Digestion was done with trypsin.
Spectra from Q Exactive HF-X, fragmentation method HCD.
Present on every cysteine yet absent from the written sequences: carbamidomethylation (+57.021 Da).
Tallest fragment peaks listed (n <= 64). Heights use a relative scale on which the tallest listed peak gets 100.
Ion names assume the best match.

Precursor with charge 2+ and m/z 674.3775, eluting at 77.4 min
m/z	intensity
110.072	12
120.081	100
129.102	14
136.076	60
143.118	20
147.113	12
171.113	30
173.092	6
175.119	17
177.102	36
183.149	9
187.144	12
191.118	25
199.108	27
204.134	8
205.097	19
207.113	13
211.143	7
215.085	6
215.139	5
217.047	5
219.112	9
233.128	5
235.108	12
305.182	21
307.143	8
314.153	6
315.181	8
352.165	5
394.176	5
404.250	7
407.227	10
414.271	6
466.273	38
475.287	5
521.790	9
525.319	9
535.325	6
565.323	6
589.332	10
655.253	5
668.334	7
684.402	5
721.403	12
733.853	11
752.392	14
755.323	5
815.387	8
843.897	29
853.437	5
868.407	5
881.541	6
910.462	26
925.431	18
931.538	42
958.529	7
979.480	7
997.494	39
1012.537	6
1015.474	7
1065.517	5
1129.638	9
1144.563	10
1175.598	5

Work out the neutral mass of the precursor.
Computed: 1346.740 Da. Method: (m/z − 1.00728) × 2.

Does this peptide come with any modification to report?
No.

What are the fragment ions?
147.113 is y1, 407.227 is y3, 535.325 is y4, 721.403 is y5, 931.538 is y7, 466.273 is y7(2+), 1129.638 is y9, 565.323 is y9(2+), 219.112 is b2, 129.102 is y1-18, 191.118 is a2, 525.319 is PIWK internal, 120.081 is immonium F, 136.076 is immonium Y

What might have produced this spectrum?
AFPTPIWKPYK
Chance of being right: 99%
Likely interfering peptide: GFFSGTYNAVTGK/2 at m/z 674.83, with 204.134 is y2, 205.097 is b2, 305.182 is y3, 352.165 is b3, 404.250 is y4, 475.287 is y5, 589.332 is y6, 752.392 is y7, 853.437 is y8, 910.462 is y9, 997.494 is y10, 1144.563 is y11